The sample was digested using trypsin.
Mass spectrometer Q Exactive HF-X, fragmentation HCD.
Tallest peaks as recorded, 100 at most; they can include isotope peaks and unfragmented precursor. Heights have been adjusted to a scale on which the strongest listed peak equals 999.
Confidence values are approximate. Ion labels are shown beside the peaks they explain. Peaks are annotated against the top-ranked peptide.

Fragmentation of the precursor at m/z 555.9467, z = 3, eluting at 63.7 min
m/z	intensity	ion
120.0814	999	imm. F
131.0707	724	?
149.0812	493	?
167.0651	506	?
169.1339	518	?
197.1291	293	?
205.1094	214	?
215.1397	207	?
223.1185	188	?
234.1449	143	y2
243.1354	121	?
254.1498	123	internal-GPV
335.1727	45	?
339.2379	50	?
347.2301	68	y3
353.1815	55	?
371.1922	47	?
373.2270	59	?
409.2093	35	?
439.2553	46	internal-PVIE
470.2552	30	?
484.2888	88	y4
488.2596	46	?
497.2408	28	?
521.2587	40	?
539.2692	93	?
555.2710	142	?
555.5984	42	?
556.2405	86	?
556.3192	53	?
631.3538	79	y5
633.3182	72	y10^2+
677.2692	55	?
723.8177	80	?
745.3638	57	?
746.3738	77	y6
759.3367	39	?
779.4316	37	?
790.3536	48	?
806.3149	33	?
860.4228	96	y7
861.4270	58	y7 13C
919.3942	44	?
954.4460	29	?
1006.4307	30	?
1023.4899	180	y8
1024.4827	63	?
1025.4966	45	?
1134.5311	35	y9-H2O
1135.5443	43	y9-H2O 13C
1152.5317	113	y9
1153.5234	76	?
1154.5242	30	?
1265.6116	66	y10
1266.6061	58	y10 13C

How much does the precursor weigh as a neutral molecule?
1664.818 Da, calculated as (m/z − 1.00728) × 3.

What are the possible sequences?
FGPVIEYNDFHISK (99%)

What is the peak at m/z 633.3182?
Ion y10^2+ is the peak at m/z 633.3182: the last 10 residues (IEYNDFHISK), charge 2+.

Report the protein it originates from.
Serpentine receptor, putative (PF3D7_1131100, Q8II53), residues 331 to 344.

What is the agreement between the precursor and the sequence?
With a calculated m/z of 555.9472, the error comes to -1.0 ppm.